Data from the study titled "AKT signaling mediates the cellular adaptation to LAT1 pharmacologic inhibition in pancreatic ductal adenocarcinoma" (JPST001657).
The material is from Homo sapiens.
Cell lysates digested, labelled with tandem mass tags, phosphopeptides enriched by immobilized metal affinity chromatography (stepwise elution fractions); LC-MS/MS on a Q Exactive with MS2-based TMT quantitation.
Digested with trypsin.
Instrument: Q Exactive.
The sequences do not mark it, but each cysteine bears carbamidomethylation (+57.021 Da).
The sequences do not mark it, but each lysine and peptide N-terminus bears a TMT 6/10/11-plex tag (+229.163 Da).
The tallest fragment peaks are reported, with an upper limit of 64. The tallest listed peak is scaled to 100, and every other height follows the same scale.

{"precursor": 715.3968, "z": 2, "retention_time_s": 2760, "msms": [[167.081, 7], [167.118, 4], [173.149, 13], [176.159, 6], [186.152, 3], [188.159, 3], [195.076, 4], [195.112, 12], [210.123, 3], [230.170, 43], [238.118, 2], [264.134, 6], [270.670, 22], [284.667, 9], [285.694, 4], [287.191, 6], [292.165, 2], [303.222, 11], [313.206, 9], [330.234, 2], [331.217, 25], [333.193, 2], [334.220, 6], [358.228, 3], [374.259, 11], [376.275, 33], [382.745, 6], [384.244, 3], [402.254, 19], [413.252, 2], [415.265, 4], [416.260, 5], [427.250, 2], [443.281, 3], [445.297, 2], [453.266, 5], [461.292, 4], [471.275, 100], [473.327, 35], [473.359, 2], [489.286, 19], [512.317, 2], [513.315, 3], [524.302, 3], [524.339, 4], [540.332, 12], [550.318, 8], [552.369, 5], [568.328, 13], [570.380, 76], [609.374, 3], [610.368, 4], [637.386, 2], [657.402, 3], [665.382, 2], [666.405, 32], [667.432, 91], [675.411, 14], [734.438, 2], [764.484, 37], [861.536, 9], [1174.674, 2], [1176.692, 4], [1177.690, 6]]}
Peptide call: TAS(ph)PPPPPK (almost certain)
Modifications: phosphorylation on S3
Chemical formula: C57[13C]8H107N12[15N]2O19P
Share of listed intensity explained: 72%
Bonds covered: 8 of 8
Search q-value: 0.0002
Taxon: Homo sapiens
Neutral mass: 1428.779 Da
Residues whose order the peaks leave open: none
Marked peaks:
| m/z | ion |
|---|---|
| 167.12 | PP-CO internal |
| 195.11 | PP internal |
| 230.17 | whole tag |
| 292.17 | PPP internal |
| 303.22 | a1 |
| 331.22 | b1 |
| 334.22 | y4 2+ |
| 374.26 | a2 |
| 376.28 | y1 |
| 382.75 | y5 2+ |
| 384.24 | b2-H2O |
| 402.25 | b2 |
| 471.28 | b3-H3PO4 |
| 473.33 | y2 |
| 552.37 | y3-H2O |
| 568.33 | b4-H3PO4 |
| 570.38 | y3 |
| 665.38 | b5-H3PO4 |
| 666.41 | parent-H3PO4 2+ |
| 667.43 | y4 |
| 764.48 | y5 |
| 861.54 | y6 |